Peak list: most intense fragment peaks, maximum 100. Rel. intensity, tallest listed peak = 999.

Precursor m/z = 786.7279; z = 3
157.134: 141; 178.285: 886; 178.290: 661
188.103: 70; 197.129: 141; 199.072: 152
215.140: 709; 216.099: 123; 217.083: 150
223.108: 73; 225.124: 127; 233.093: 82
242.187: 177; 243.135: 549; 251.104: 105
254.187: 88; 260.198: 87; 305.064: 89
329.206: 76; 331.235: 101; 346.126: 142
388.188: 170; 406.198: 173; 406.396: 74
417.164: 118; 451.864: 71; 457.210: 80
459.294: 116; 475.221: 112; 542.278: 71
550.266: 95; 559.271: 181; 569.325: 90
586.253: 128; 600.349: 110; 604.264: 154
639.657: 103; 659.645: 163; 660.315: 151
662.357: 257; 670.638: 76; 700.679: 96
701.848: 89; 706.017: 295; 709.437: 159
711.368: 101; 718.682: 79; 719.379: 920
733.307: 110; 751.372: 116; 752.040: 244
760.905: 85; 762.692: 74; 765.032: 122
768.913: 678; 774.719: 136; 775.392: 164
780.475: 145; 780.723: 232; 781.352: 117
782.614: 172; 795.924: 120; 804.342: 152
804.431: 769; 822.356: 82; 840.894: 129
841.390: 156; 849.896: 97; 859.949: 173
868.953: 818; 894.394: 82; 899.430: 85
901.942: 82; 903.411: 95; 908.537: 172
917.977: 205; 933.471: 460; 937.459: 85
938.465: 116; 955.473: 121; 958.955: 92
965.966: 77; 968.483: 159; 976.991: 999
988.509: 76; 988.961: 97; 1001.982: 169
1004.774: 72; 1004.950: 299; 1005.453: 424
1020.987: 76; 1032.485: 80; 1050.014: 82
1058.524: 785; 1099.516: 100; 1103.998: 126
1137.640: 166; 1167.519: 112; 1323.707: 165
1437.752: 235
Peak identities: [(260.198, "y2"), (331.235, "y3"), (459.294, "y4"), (709.437, "y6"), (780.475, "y7"), (908.537, "y8"), (1137.640, "y10"), (569.325, "y10++"), (1323.707, "y12"), (662.357, "y12++"), (1437.752, "y13"), (719.379, "y13++"), (768.913, "y14++"), (804.431, "y15++"), (868.953, "y16++"), (933.471, "y17++"), (976.991, "y18++"), (1058.524, "y19++"), (706.017, "y19+++"), (243.135, "b2"), (406.198, "b3"), (822.356, "b7"), (242.187, "y2-H2O"), (795.924, "y15-NH3++"), (859.949, "y16-H2O++"), (968.483, "y18-NH3++"), (1050.014, "y19-NH3++"), (225.124, "b2-H2O"), (388.188, "b3-H2O"), (475.221, "b4-H2O"), (604.264, "b5-H2O"), (733.307, "b6-H2O"), (804.342, "b7-H2O"), (903.411, "b8-H2O"), (215.140, "a2"), (780.723, "prec-H2O+++"), (199.072, "internal SE-H2O"), (217.083, "internal SE"), (223.108, "internal YS-CO"), (233.093, "internal YS-H2O"), (251.104, "internal YS"), (346.126, "internal SEE"), (417.164, "internal SEEA")]
Sequence: ELYSEEAVNGETQQAHLQAIK 99%
Mods: none; Formula: C101H160N28O37; Calculated mass: 2357.1499 Da; Error: +5.1 ppm; Share of listed intensity explained: 59%; Species: Escherichia coli; Order taken from the database: E1-L2, G10-E11, T12-Q13, H16-L17, I20-K21

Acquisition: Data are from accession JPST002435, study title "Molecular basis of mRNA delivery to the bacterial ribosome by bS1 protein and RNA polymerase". The origin of the sample is Escherichia coli. Sample details: fraction: peptide SEC fraction 8. The digestion used trypsin. Instrument used: Orbitrap Fusion Lumos. Fragmentation used: HCD.